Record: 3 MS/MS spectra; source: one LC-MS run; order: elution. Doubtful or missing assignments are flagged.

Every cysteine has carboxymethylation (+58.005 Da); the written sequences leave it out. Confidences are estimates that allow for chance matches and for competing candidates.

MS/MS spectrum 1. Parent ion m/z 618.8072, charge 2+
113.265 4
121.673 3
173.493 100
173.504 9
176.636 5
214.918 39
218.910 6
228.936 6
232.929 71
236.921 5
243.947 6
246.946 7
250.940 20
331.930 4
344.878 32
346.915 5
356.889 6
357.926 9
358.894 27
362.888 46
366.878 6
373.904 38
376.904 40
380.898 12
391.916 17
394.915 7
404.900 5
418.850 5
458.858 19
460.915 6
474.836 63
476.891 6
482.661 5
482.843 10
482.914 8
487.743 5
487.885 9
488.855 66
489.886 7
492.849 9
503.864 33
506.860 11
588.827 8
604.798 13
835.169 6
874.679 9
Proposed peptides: unassigned

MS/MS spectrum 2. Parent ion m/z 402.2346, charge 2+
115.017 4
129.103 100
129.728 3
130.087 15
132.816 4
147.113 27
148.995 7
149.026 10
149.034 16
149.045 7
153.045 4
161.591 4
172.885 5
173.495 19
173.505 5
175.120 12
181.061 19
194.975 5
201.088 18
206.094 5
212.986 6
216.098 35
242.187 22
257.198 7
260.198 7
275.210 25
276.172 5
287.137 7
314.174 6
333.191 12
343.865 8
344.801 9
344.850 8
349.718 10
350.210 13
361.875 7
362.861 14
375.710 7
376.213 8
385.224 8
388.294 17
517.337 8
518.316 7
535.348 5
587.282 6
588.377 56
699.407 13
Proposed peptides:
1. SQAELKK (0.85)
Modifications: none | Matched intensity: 54% | Bonds covered: 5 of 6
Matched peaks: y_1-H2O (129.103), y_5 (588.377), b_2 (216.098), y_1 (147.113), y_2 (275.210), y_3 (388.294), y_1-NH3 (130.087), y_6-NH3++ (350.210), y_6-NH3 (699.407), y_6-H2O++ (349.718), y_4 (517.337), y_2-H2O (257.198), b_3 (287.137), internal AEL (314.174)

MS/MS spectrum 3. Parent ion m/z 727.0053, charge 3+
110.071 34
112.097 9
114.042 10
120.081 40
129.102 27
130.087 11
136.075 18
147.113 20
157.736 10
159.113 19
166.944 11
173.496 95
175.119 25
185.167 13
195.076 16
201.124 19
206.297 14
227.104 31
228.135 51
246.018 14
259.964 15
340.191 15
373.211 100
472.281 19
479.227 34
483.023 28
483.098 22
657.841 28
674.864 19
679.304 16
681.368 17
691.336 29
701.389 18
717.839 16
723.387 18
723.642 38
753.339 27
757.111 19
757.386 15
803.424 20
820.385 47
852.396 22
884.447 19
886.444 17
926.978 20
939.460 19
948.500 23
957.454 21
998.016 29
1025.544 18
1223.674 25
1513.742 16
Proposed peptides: no confident match

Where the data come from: Taxonomy: Homo sapiens. BioID proximity labelling in immortalized human podocytes with BirA-tagged RhoA, Rac1 and Cdc42 baits. Baits cover wild-type, nucleotide-free and constitutively active forms to map interactors of each nucleotide state. Sample conditions: material: immortalized podocytes, streptavidin pulldown; treatment: BioID bait Rac1; genotype: wild type. The proteins had been digested by trypsin. Instrument | Orbitrap Fusion.